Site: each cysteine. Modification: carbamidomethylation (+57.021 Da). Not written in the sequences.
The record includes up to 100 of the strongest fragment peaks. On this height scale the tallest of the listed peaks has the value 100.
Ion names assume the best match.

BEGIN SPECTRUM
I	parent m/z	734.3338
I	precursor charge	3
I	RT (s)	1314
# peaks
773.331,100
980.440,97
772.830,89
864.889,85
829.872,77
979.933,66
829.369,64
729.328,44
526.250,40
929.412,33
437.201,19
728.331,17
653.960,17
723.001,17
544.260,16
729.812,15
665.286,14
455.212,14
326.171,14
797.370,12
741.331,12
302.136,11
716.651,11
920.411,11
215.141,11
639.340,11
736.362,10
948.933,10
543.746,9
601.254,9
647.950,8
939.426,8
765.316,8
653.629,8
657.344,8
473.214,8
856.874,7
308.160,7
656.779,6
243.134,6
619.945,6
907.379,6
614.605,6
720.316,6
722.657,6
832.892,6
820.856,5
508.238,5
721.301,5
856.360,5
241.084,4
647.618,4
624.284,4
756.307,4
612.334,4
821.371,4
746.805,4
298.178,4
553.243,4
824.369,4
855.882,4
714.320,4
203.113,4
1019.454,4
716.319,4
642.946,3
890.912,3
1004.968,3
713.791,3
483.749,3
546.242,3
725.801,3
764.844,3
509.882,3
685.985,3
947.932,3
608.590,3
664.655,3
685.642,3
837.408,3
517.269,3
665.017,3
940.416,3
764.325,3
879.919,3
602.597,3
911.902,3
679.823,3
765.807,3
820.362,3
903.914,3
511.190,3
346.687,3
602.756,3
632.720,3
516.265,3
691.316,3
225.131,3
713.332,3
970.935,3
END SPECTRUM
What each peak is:
543.746  y8²⁺
601.254  y9²⁺
665.286  y10²⁺
772.830  y12²⁺
829.369  y13²⁺
864.889  y14²⁺
929.412  y15²⁺
619.945  y15³⁺
979.933  y16²⁺
653.629  y16³⁺
243.134  b2
544.260  b5
657.344  b6
764.844  b13²⁺
656.779  y10-NH3²⁺
720.316  y11-H2O²⁺
764.325  y12-NH3²⁺
797.370  y13-CH4SO²⁺
820.856  y13-NH3²⁺
832.892  y14-CH4SO²⁺
855.882  y14-H2O²⁺
920.411  y15-H2O²⁺
947.932  y16-CH4SO²⁺
970.935  y16-H2O²⁺
326.171  b3-H2O
455.212  b4-H2O
526.250  b5-H2O
639.340  b6-H2O
691.316  b12-H2O²⁺
820.362  b14-NH3²⁺
215.141  a2
516.265  a5
728.331  parent-H2O³⁺
302.136  int(TEA)
653.960  y16³⁺+i
773.331  y12²⁺+i
829.872  y13²⁺+i
980.440  y16²⁺+i
Best candidate: ELTEALSQQDFHEQNM(ox)HK (99%)
Modified residues: oxidation on M16; Elemental formula: C92H141N27O34S; Theoretical neutral mass: 2199.9855 Da; Error: -2.7 ppm; Cleavages seen: 9 of 17; Neutral mass: 2199.980 Da

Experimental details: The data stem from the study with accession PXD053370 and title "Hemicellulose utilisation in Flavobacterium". Species: Flavobacterium sp. F52. Whole-cell proteomics of Flavobacterium strains grown on xyloglucan versus glucose as sole carbon source to identify the machinery for xyloglucan utilisation. Triplicate cultures were compared by label-free quantification, revealing an induced polysaccharide utilisation locus (XyGUL). Recorded for this sample: material: whole cells; medium: minimal A medium with glucose. The digest was prepared with trypsin. Spectra from Orbitrap Fusion.